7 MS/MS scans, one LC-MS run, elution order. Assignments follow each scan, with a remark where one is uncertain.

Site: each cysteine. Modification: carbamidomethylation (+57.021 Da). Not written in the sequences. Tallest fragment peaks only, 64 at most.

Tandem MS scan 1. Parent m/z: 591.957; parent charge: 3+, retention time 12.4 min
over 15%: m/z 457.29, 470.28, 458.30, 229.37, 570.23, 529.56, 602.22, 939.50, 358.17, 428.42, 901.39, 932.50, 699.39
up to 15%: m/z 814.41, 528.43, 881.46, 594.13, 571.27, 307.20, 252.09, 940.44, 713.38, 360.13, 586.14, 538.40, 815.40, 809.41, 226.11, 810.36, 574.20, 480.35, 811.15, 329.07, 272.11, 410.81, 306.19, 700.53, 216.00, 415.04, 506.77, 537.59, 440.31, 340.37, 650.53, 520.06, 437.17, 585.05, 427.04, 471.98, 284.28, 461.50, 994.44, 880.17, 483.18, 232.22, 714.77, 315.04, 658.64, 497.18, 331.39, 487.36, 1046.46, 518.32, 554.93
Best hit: KREDQTNSDELPGQR via the M+1 peak (99%)
Interpreted peaks:
360.13 y3
457.29 y4
229.37 y4 2+
570.23 y5
699.39 y6
814.41 y7
901.39 y8
480.35 b8 2+
602.22 b10 2+
440.31 y4-NH3
458.30 y4 isotope
700.53 y6 isotope
815.40 y7 isotope

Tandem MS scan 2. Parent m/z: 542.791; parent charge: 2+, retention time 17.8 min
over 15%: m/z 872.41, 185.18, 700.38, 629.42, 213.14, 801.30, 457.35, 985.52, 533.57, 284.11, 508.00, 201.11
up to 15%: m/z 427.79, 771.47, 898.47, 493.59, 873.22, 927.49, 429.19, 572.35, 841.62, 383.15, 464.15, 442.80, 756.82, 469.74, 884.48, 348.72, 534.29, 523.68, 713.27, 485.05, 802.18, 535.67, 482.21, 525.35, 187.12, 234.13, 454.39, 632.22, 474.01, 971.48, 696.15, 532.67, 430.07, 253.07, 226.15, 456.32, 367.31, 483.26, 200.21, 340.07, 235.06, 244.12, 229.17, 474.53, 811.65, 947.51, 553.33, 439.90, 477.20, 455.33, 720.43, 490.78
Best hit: IVATAGN(deam)GQPR (98%)
Interpreted peaks:
457.35 y4
572.35 y5
629.42 y6
700.38 y7
801.30 y8
872.41 y9
971.48 y10
213.14 b2
284.11 b3
456.32 b5
383.15 y3-NH3
367.31 b4-H2O
185.18 a2
802.18 y8 isotope
873.22 y9 isotope

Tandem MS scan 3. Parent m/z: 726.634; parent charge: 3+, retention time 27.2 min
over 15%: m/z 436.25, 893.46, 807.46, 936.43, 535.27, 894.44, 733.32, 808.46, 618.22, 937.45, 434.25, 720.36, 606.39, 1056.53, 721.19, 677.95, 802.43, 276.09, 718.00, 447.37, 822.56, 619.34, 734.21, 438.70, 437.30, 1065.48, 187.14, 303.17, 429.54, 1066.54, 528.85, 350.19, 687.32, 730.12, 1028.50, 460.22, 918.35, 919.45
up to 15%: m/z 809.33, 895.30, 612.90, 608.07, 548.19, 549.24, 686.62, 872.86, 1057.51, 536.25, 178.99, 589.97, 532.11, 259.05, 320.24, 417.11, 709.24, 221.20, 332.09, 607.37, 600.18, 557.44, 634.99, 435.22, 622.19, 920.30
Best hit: YRNPSN(deam)CYGEESNAVCEK (75%) / YRN(deam)PSNCYGEESNAVCEK (20%)
The site of the modification is ambiguous.
Interpreted peaks for the first candidate:
276.09 y2
436.25 y3
535.27 y4
606.39 y5
720.36 y6
807.46 y7
936.43 y8
1065.48 y9
872.86 y15 2+
320.24 b2
434.25 b3
618.22 b5
733.32 b6
893.46 b7
447.37 b7 2+
1056.53 b8
528.85 b8 2+
557.44 b9 2+
686.62 b11 2+
730.12 b12 2+
822.56 b14 2+
303.17 b2-NH3
612.90 b10-H2O 2+
435.22 b3 isotope
437.30 y3 isotope
536.25 y4 isotope
607.37 y5 isotope
619.34 b5 isotope
734.21 b6 isotope
808.46 y7 isotope
894.44 b7 isotope
937.45 y8 isotope
1057.51 b8 isotope

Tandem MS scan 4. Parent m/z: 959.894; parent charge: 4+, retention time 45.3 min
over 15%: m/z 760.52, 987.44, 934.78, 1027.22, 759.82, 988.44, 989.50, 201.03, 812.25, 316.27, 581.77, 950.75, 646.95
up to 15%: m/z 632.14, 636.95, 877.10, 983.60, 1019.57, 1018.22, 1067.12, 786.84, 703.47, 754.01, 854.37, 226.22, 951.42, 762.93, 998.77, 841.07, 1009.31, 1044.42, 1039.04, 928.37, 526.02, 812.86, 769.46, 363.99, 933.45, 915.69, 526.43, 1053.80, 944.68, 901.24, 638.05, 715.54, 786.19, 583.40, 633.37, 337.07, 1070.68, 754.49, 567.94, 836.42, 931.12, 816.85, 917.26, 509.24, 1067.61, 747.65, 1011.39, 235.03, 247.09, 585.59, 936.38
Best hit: TVDMEETDHEIEEPGAGQDEGESPHEPEEGPSEDK via the M+1 peak (90%)
Interpreted peaks:
632.14 y6
987.44 y9
812.25 y15 2+
877.10 y16 2+
934.78 y17 2+
1027.22 y19 2+
201.03 b2
316.27 b3
950.75 b26 3+
988.44 y9 isotope

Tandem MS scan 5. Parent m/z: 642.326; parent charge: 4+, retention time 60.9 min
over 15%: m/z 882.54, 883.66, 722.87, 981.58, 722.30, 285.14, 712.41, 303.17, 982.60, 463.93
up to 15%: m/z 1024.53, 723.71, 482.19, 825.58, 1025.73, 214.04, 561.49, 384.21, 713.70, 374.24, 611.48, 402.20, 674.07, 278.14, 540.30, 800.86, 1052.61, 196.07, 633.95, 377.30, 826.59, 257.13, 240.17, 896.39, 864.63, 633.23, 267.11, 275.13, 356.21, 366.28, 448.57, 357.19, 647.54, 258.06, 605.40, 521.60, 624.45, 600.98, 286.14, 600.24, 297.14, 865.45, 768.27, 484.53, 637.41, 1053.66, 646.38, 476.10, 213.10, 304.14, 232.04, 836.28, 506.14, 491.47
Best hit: RSYETMAGAGVPFSAN(deam)GRPLASGIR (95%)
Interpreted peaks:
463.93 y9 2+
674.07 y13 2+
722.87 y14 2+
482.19 y14 3+
864.63 y18 2+
637.41 b5
768.27 b6
896.39 b8
712.41 b21 3+
1024.53 b10 or y10-NH3

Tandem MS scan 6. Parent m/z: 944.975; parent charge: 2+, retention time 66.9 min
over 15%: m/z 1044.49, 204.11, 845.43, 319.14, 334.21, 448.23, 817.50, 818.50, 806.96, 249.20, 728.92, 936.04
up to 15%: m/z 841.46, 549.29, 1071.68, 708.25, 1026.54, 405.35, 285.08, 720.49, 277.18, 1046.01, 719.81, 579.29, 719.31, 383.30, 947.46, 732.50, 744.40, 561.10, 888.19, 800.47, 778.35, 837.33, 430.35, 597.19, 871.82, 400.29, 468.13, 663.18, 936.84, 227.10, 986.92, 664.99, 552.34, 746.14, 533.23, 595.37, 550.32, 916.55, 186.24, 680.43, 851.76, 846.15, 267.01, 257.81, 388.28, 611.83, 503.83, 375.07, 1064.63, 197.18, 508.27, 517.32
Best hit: LYGVQFHPEVGLTEN(deam)GK (99%)
Interpreted peaks:
204.11 y2
319.14 y3
448.23 y4
549.29 y5
719.31 y7
947.46 y9
1044.49 y10
664.99 y12 2+
728.92 y13 2+
806.96 y15 2+
277.18 b2
334.21 b3
708.25 b6
845.43 b7
1071.68 b9
186.24 y2-H2O
800.47 y8-H2O
1026.54 y10-H2O
249.20 a2
405.35 a4
533.23 a5
680.43 a6
817.50 a7
936.04 parent-H2O 2+
550.32 y5 isotope

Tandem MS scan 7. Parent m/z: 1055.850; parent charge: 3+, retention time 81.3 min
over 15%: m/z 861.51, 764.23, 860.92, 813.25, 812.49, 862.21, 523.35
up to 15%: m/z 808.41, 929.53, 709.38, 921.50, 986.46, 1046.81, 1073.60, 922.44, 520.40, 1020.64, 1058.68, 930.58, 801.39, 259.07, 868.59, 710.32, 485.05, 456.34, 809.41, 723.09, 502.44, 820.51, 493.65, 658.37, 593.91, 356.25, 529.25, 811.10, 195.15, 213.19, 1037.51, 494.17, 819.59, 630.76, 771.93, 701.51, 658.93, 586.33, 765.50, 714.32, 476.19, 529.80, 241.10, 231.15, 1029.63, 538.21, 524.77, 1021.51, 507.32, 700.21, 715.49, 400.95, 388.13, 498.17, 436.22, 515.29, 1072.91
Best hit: RGGGGSGGGGTQGAEEEPPPPLQAVLVADSFNR via the M+1 peak (90%)
Interpreted peaks:
436.22 y3
523.35 y4
709.38 y6
808.41 y7
921.50 y8
1020.64 y9
764.23 y14 2+
812.49 y15 2+
860.92 y16 2+
529.25 b7
586.33 b8
801.39 b11
929.53 b12
986.46 b13
658.37 b16 2+
868.59 b20 2+
1037.51 b23 2+
710.32 y6 isotope
809.41 y7 isotope
922.44 y8 isotope
930.58 b12 isotope
1021.51 y9 isotope

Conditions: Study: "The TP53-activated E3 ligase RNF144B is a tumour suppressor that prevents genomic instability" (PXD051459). The sample was sourced from Mus musculus. Sample conditions: material: oncogene-expressing (E1A, HRas G12V) mouse embryonic fibroblasts; genotype: Rnf144b knockdown (shRNA); medium: DMEM with 10% FBS. Peptides were generated by digestion with trypsin. Setup: Orbitrap Eclipse, HCD. MS2 resolution: low (0.5 m/z tolerance).